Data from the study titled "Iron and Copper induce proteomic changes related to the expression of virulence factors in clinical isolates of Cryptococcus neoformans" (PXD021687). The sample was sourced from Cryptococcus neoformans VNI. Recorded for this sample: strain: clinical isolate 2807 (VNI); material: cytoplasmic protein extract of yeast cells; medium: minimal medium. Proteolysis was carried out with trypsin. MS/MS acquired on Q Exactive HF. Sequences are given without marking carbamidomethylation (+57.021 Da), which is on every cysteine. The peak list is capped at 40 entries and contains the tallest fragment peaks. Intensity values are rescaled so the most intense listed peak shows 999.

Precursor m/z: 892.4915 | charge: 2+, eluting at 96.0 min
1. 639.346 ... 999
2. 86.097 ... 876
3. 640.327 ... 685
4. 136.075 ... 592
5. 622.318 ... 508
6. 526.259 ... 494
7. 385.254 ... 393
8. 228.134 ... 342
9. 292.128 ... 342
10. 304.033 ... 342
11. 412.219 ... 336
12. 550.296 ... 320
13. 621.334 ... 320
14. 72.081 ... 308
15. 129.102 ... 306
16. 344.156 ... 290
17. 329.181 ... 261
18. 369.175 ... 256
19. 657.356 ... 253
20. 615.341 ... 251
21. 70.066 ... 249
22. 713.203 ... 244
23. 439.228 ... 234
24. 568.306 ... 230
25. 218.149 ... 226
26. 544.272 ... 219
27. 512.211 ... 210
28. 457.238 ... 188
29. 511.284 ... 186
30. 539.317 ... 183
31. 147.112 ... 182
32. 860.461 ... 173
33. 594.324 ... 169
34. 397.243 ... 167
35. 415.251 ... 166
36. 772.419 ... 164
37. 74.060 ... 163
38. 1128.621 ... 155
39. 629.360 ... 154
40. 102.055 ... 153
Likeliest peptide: LNTGASIPAVGLGTWQAK - 0.90
Modified residues: none
Molecular formula: C80H130N22O24
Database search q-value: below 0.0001
Source protein: Aldo-keto reductase (CNAG_01257, J9VQN1)
Taxon: Cryptococcus neoformans
Observed mass: 1782.968 Da
Fragment assignments:
mz,ion
70.066,imm(P)
72.081,imm(V)
74.060,imm(T)
86.097,imm(L/I)
129.102,y1-H2O
147.112,y1
218.149,y2
228.134,b2
329.181,b3
344.156,int NTGA
369.175,b4-NH3
439.228,b5-H2O
457.238,b5
526.259,b6-H2O
544.272,b6
629.360,a7
639.346,b7-H2O
640.327,b7-NH3
657.356,b7
860.461,y8